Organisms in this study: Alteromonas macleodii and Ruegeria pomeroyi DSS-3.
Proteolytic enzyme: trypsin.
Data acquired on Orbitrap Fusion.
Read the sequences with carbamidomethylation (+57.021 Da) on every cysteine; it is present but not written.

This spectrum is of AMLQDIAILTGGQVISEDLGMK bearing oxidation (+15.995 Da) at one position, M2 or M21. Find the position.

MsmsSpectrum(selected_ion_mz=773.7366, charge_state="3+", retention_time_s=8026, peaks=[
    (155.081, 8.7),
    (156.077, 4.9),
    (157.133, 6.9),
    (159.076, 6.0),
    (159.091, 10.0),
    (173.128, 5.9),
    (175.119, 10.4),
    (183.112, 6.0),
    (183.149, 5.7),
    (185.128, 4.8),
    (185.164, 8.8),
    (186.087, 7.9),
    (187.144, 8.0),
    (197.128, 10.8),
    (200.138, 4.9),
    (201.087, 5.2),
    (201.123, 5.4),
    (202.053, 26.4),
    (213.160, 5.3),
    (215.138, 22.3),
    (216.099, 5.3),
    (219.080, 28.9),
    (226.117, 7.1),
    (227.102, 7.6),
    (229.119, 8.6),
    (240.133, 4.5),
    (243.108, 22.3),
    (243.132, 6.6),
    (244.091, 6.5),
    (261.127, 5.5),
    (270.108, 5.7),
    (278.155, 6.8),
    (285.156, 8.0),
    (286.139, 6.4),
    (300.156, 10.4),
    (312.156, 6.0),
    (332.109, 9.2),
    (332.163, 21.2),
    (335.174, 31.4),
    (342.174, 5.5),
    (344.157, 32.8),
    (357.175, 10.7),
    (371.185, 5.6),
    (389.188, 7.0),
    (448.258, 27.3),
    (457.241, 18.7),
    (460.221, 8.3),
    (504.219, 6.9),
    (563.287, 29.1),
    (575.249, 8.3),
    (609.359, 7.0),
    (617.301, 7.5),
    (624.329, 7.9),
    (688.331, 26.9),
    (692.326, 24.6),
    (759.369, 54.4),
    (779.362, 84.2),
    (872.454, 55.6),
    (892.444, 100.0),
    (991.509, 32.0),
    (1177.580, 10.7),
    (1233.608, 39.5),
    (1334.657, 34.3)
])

M2 fits b(7) at 759.369, y(7) at 779.362 and y(8) at 892.444; the alternative, M21, fails to. M2 bears the modification, and the peptide is AM[Oxidation]LQDIAILTGGQVISEDLGMK.

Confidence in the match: 0.99
Marked peaks:
mz,ion
155.081,b(2)-64
157.133,int(IA-28)
159.076,int(TG)
173.128,int(IS-28)
183.112,int(IS-18)
185.128,int(IA)
185.164,int(VI-28)
186.087,int(GQ)
187.144,int(LT-28)
197.128,int(LT-18)
201.123,int(IS)
213.160,int(VI)
215.138,int(LT)
216.099,int(TGG)
219.080,b(2)
229.119,int(DI)
243.108,int(GGQ)
244.091,int(QD)
261.127,y(2)-17
278.155,y(2)
285.156,int(GQV)
286.139,int(DLG)
300.156,int(DIA)
332.109,int(SED)
332.163,b(3)
335.174,y(3)
342.174,int(GGQV)
344.157,int(TGGQ)
357.175,int(LQD)
389.188,int(M[Oxidation]LQ)
448.258,y(4)
460.221,b(4)
563.287,y(5)
575.249,b(5)
688.331,b(6)
692.326,y(6)
759.369,b(7)
779.362,y(7)
872.454,b(8)
892.444,y(8)
991.509,y(9)
1233.608,y(12)
1334.657,y(13)